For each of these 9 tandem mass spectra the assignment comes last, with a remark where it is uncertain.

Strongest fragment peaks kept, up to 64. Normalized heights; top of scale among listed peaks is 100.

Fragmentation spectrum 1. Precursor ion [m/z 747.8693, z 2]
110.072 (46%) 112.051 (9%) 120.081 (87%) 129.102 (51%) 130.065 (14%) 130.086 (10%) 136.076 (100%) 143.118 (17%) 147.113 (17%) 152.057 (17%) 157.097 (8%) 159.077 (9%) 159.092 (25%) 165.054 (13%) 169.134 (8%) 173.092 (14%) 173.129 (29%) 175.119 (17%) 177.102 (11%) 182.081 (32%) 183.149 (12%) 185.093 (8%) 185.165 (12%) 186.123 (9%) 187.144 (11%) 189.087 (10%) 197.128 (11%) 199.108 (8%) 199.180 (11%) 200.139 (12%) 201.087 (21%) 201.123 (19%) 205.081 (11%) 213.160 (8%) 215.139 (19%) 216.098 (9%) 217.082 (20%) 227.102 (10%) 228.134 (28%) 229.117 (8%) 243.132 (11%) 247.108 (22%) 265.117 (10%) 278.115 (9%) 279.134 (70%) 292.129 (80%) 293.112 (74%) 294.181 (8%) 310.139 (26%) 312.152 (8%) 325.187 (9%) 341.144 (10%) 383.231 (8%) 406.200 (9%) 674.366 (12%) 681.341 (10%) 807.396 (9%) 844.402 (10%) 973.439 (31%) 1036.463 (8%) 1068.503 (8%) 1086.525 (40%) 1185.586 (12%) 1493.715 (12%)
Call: KYNFQYELVQY - 99%
Calculated monoisotopic mass: 1493.7191 Da; Backbone bonds with an ion: 6 of 10; Protein: UDP-glucose:glycoprotein glucosyltransferase 1 (Uggt1, Q6P5E4); Cleavage: one end was not made by the enzyme; Order not shown by the fragments: K1-Q5
Explained peaks:
y1 +Y: 182.081
y2 +Q: 310.139
b5: 681.341
b6 +Y: 844.402
b7 +E: 973.439
b8 +L: 1086.525
b9 +V: 1185.586
y2-H2O: 292.129
y2-NH3: 293.112
b8-H2O: 1068.503
internal-YEL: 406.200
Imm-F: 120.081
Imm-Y: 136.076

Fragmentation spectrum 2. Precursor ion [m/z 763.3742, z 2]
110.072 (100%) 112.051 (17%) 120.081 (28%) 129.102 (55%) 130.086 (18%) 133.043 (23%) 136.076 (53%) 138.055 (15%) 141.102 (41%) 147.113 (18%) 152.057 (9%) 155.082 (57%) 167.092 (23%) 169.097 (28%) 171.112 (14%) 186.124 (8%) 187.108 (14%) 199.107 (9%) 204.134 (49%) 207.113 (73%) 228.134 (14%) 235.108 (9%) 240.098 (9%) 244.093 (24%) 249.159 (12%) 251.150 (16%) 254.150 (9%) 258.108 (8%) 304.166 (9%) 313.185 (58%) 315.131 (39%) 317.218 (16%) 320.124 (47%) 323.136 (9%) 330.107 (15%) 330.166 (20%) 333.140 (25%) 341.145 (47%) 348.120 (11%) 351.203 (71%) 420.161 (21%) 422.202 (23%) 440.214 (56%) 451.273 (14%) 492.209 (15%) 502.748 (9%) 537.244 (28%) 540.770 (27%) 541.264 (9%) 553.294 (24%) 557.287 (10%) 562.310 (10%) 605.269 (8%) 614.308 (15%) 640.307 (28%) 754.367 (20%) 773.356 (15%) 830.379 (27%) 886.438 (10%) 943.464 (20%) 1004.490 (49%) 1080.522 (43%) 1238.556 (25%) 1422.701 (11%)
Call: no reliable match

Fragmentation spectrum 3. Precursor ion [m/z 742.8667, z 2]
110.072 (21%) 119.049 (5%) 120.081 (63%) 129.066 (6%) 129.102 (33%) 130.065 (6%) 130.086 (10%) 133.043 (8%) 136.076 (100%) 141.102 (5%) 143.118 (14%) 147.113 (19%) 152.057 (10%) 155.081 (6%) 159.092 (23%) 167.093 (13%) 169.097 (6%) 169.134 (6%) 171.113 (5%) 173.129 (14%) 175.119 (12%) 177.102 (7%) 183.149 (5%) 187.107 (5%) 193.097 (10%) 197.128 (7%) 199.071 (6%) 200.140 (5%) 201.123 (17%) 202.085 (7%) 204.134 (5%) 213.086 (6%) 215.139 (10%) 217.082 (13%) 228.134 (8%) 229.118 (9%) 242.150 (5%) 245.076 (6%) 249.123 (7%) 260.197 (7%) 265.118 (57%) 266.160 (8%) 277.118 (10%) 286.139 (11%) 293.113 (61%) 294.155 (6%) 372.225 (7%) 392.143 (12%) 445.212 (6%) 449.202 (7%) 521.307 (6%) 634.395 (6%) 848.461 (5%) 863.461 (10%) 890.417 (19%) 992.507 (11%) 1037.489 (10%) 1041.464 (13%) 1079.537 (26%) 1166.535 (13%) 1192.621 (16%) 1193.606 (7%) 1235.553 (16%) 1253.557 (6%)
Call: YELSENDLNFIK - 99%
Calculated monoisotopic mass: 1483.7195 Da; Backbone bonds with an ion: 8 of 11; Protein: Elongation factor 2 (Eef2, P58252); Cleavage: one end was not made by the enzyme; Order not shown by the fragments: Y1-E2, N6-D7, N9-F10
Explained peaks:
y1 +K: 147.113
y2 +I: 260.197
y4 +NF: 521.307
y5 +L: 634.395
y7 +ND: 863.461
y8 +E: 992.507
y9 +S: 1079.537
y10 +L: 1192.621
b2 +YE: 293.113
y1-H2O: 129.102
y1-NH3: 130.086
a2: 265.118
internal-LS-CO: 173.129
internal-SE-H2O: 199.071
internal-LN-CO: 200.140
internal-LS: 201.123
internal-SE: 217.082
internal-LN: 228.134
internal-DL: 229.118
Imm-F: 120.081
Imm-Y: 136.076

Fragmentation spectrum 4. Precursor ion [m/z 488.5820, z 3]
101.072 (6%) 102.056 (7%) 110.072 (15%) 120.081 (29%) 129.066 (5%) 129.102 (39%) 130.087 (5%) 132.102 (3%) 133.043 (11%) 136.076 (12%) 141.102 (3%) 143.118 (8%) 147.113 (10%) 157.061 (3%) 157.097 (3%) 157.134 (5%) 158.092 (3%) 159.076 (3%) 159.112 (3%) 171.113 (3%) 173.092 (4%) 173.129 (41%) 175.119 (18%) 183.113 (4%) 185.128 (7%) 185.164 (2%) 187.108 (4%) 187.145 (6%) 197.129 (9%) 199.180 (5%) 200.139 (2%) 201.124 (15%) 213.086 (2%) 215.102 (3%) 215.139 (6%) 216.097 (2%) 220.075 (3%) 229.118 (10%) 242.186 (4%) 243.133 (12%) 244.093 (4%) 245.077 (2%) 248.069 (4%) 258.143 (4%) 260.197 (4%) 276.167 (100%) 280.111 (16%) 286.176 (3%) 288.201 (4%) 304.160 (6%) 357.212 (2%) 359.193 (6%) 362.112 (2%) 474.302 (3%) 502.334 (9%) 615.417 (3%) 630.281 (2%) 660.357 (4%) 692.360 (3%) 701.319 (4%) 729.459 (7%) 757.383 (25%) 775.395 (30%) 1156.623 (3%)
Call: C[+57.0215]FTGLKPEQVER - 45% / something else - 55%
Explained peaks:
y1 +R: 175.119
y2 +E: 304.160
y6: 757.383
y10: 1156.623
y1-NH3: 158.092
a1: 133.043
a2: 280.111
Imm-Q: 101.072
Imm-E: 102.056
Imm-F: 120.081

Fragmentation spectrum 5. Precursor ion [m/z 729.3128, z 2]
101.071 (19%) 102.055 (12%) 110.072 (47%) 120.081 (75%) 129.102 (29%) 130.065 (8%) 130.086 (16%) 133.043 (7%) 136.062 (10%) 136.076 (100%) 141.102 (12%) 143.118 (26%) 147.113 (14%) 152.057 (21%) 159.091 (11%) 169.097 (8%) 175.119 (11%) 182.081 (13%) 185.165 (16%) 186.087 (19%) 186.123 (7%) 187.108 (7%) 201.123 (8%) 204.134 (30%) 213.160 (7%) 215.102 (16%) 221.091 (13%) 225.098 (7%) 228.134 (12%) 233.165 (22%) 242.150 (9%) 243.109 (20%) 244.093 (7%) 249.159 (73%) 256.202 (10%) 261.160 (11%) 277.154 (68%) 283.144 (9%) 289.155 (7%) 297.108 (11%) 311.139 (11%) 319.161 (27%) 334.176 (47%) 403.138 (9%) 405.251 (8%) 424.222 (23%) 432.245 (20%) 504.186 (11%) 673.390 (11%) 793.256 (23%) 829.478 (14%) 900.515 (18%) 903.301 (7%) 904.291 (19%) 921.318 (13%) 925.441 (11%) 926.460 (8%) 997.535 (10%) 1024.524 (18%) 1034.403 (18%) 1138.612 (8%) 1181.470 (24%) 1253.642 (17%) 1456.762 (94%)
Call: LYFLQC[+57.0215]ETC[+57.0215]HS - 99%
Calculated monoisotopic mass: 1456.6115 Da; Backbone bonds with an ion: 7 of 10; Protein: Eukaryotic translation initiation factor 2 subunit 2 (Eif2s2, Q99L45); Cleavage: one end was not made by the enzyme; Order not shown by the fragments: L1-Y2, C6-E7, H10-S11
Explained peaks:
y2 +HS: 243.109
y3 +C[+57.0215]: 403.138
y4 +T: 504.186
y6 +C[+57.0215]E: 793.256
y7 +Q: 921.318
y8 +L: 1034.403
y9 +F: 1181.470
b2 +LY: 277.154
b3 +F: 424.222
y2-H2O: 225.098
y7-H2O: 903.301
y7-NH3: 904.291
a2: 249.159
internal-FL-CO: 233.165
internal-LQ: 242.150
internal-FL: 261.160
internal-YF-CO: 283.144
internal-YF: 311.139
Imm-Q: 101.071
Imm-E: 102.055
Imm-H: 110.072
Imm-F: 120.081
Imm-C(cam): 133.043
Imm-Y: 136.076

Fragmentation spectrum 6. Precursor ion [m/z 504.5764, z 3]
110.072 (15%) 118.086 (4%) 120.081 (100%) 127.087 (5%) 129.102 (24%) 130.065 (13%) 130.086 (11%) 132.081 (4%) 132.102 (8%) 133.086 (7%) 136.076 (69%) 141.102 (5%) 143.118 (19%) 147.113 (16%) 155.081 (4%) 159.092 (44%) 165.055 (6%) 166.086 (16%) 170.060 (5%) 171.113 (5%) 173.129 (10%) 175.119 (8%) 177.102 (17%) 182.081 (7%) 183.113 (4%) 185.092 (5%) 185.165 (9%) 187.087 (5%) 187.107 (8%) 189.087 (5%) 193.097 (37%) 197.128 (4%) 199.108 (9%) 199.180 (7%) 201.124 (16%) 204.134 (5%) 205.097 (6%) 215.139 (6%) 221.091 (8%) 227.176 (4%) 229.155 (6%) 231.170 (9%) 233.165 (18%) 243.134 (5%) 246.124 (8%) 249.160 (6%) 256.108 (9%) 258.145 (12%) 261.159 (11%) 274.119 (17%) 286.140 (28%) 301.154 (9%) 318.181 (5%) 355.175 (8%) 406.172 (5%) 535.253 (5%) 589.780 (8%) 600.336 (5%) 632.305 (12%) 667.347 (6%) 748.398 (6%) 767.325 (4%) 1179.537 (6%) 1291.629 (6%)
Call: GYLGPEQLPDC[+57.0215]LK plus a sodium ion in place of a proton (+21.982 Da), site not determined - 75% / something else - 25%
Explained peaks:
y1 +K: 147.113
y4 +DC[+57.0215]L: 535.253
y5 +P: 632.305
y10²⁺: 589.780
y11 +L: 1291.629
b2 +GY: 221.091
b7: 767.325
y1-H2O: 129.102
y1-NH3: 130.086
a2: 193.097
Imm-Y: 136.076

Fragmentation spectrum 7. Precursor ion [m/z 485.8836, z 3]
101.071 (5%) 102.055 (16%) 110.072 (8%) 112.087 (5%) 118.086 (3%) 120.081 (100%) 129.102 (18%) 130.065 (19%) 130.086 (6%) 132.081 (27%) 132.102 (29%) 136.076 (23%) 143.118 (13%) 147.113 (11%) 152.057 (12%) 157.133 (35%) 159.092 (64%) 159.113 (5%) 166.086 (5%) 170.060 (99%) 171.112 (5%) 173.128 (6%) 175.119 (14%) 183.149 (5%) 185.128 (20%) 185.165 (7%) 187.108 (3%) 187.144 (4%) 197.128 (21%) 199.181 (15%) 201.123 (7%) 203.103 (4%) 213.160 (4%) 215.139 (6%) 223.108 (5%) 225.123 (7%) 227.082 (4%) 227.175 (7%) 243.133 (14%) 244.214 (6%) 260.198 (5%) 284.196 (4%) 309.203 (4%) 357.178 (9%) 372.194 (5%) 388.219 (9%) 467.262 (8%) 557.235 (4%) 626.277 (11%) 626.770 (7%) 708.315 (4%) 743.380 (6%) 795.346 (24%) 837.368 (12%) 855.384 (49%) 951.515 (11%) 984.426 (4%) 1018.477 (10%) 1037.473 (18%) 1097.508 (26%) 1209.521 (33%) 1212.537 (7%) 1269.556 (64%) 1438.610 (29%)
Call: not identified

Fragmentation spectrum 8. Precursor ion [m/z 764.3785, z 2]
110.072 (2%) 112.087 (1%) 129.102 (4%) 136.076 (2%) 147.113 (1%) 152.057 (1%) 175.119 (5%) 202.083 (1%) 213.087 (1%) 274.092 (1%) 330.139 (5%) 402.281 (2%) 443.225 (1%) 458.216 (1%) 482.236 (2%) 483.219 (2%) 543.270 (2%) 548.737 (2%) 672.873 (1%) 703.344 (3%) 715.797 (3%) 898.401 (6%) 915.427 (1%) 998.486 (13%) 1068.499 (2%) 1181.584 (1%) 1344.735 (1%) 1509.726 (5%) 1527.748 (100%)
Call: [+57.0215]-SGQLGLPDEENRR - 70% / something else - 30%
Explained peaks:
y1 +R: 175.119
y5: 703.344
y7 +PD: 915.427
y7²⁺: 458.216
y9²⁺ +GL: 543.270
b2 +[+57.0215]-SG: 202.083
b3 +Q: 330.139
b4 +L: 443.225
y7-NH3: 898.401
y9-NH3: 1068.499
y10-NH3: 1181.584
b5-H2O: 482.236
b5-NH3: 483.219
precursor: 1527.748
Imm-R-NH3: 112.087

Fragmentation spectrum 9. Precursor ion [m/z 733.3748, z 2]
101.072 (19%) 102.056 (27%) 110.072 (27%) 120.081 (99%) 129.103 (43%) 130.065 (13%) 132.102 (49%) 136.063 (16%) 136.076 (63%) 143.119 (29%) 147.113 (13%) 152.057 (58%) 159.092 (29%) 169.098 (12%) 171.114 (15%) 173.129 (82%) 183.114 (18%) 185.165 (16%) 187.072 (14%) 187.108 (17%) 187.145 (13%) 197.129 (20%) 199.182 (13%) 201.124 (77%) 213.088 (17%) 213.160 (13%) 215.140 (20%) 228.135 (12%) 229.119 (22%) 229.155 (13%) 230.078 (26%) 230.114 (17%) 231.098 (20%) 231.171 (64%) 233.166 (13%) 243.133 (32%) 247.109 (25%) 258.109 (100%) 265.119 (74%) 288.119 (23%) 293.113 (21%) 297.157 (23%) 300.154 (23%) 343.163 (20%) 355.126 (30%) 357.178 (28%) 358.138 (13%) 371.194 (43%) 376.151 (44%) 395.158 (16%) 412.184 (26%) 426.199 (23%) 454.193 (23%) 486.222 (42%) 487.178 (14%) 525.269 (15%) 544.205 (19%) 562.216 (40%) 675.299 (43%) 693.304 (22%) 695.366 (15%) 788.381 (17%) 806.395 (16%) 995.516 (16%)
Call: EYTEGLLDNVTVL - 90%
Calculated monoisotopic mass: 1464.7348 Da; Backbone bonds with an ion: 5 of 12; Protein: 3'(2'),5'-bisphosphate nucleotidase 1 (Bpnt1, Q9Z0S1); Cleavage: one end was not made by the enzyme; Order not shown by the fragments: E1-Y2, T3-L6, D8-T11
Explained peaks:
y1 +L: 132.102
y2 +V: 231.171
b2 +EY: 293.113
b6: 693.304
b7 +L: 806.395
y2-H2O: 213.160
b3-H2O: 376.151
b5-H2O: 562.216
b6-H2O: 675.299
b7-H2O: 788.381
a1: 102.056
a2: 265.119
internal-TEG: 288.119
internal-EGL: 300.154
internal-LDN: 343.163
Imm-Y: 136.076

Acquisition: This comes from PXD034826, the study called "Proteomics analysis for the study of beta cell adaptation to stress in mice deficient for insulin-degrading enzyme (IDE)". The sample was obtained from Mus musculus. Digested with trypsin. Data were collected on timsTOF. Fragment m/z values are singly charged equivalents where a charge could be assigned, and as recorded otherwise.